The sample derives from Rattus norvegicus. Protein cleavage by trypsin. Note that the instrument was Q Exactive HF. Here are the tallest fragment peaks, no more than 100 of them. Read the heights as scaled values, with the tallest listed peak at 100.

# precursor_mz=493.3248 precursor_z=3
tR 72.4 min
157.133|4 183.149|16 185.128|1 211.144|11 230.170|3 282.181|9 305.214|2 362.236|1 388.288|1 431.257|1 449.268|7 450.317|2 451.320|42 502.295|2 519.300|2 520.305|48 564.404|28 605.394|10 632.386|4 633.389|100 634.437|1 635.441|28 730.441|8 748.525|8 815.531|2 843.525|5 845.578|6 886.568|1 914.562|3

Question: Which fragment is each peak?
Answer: 451.320 = y1 | 564.404 = y2 | 635.441 = y3 | 748.525 = y4 | 845.578 = y5 | 362.236 = b1 | 449.268 = b2 | 520.305 = b3 | 633.389 = b4 | 730.441 = b5 | 843.525 = b6 | 914.562 = b7 | 431.257 = b2-H2O | 502.295 = b3-H2O | 605.394 = a4 | 815.531 = a6 | 886.568 = a7 | 157.133 = AL-CO internal | 183.149 = LP-CO internal | 185.128 = AL internal | 211.144 = LP internal | 282.181 = ALP internal | 305.214 = intact tag

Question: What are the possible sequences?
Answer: [TMTpro]-GSALPLAIK[TMTpro] - confident

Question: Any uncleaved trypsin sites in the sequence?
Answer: No.

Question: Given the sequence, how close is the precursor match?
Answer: Using the theoretical m/z of 493.3248, one obtains an error of +0.1 ppm.

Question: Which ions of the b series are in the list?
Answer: b1, b2, b3, b4, b5, b6 and b7.

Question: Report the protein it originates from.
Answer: Plexin-A3 (Plxna3, D3ZPX4), residues 1684 to 1692 (not unique: other genes encoding it, 4).